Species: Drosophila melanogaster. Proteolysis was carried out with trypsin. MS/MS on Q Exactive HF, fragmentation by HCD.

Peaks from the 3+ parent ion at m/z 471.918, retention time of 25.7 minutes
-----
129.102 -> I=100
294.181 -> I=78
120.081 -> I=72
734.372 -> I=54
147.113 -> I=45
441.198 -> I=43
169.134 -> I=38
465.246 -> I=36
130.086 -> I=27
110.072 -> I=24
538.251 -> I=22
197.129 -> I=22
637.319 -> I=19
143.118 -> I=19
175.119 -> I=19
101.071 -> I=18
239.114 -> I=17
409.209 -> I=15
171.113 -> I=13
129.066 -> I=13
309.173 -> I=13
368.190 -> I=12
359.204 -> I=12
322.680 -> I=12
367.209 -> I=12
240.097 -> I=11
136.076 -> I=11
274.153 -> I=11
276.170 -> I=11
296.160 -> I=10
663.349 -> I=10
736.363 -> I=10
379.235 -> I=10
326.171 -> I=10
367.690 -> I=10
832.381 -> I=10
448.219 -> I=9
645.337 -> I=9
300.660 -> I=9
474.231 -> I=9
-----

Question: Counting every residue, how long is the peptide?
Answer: 12 residues long.

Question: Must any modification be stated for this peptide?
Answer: No reportable modification.

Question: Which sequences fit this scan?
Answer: QQKPPTPVEDFK
Match confidence: 99%

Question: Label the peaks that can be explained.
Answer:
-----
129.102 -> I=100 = y1-H2O
294.181 -> I=78 = y2
120.081 -> I=72 = Imm-F
734.372 -> I=54 = y6
147.113 -> I=45 = y1
441.198 -> I=43 = PVED internal
169.134 -> I=38 = PV-CO internal
465.246 -> I=36 = b4-NH3
130.086 -> I=27 = y1-NH3
110.072 -> I=24 = unassigned
538.251 -> I=22 = y4
197.129 -> I=22 = PV internal
637.319 -> I=19 = y5
143.118 -> I=19 = unassigned
175.119 -> I=19 = unassigned
101.071 -> I=18 = a1
239.114 -> I=17 = b2-H2O
409.209 -> I=15 = y3
171.113 -> I=13 = unassigned
129.066 -> I=13 = unassigned
309.173 -> I=13 = unassigned
368.190 -> I=12 = b3-NH3
359.204 -> I=12 = unassigned
322.680 -> I=12 = unassigned
367.209 -> I=12 = b3-H2O
240.097 -> I=11 = b2-NH3
136.076 -> I=11 = unassigned
274.153 -> I=11 = unassigned
276.170 -> I=11 = y2-H2O
296.160 -> I=10 = PPT internal
663.349 -> I=10 = b6-NH3
736.363 -> I=10 = unassigned
379.235 -> I=10 = unassigned
326.171 -> I=10 = PVE internal
367.690 -> I=10 = y6++
832.381 -> I=10 = unassigned
448.219 -> I=9 = unassigned
645.337 -> I=9 = unassigned
300.660 -> I=9 = unassigned
474.231 -> I=9 = unassigned
-----

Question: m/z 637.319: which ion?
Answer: The signal at m/z 637.319 corresponds to y5, namely the last 5 residues (VEDFK), charge 1+.

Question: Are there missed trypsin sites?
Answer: The peptide contains none.